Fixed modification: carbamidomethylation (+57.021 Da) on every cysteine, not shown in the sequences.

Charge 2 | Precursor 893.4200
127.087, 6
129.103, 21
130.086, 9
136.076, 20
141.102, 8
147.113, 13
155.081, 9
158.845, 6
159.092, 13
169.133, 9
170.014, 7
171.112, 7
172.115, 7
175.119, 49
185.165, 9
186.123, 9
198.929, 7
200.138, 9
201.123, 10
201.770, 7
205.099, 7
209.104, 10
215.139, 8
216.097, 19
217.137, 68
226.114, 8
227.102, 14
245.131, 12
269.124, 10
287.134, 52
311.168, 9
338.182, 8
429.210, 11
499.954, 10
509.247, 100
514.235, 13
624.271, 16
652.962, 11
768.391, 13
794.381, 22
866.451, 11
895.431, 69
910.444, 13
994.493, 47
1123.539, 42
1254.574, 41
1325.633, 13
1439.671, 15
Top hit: MLTNAMEVTGLDGNYR with an M+1 precursor
Estimated confidence: 90%
Could also be: none
Modifications: none
Formula: C74H121N21O26S2
Calculated mass: 1783.8233 Da
Intensity explained: 71%
Species: Homo sapiens
Observed mass: 1784.825 Da (M+1 peak)
Order not shown by the fragments: M1-L2, G10-L11, G13-N14
Peaks accounted for:
509.247 y4
895.431 y8
217.137 a2
287.134 int TNA
175.119 y1
994.493 y9
1123.539 y10
1254.574 y11
794.381 y7
136.076 immonium Y
216.097 int TN
624.271 y5
1439.671 y13
1325.633 y12
514.235 b5-NH3
245.131 b2
201.123 int VT
269.124 int TNA-H2O
338.182 y2
215.139 int LT
171.112 int GL

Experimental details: Species sampled: Homo sapiens. Sample details: material: colon mucosa biopsy (sigmoid); clinical group: healthy control; method: nanoLC C18, Q Exactive Plus, positive DDA, label-free. The proteins were cleaved with trypsin. The fragments were produced by HCD.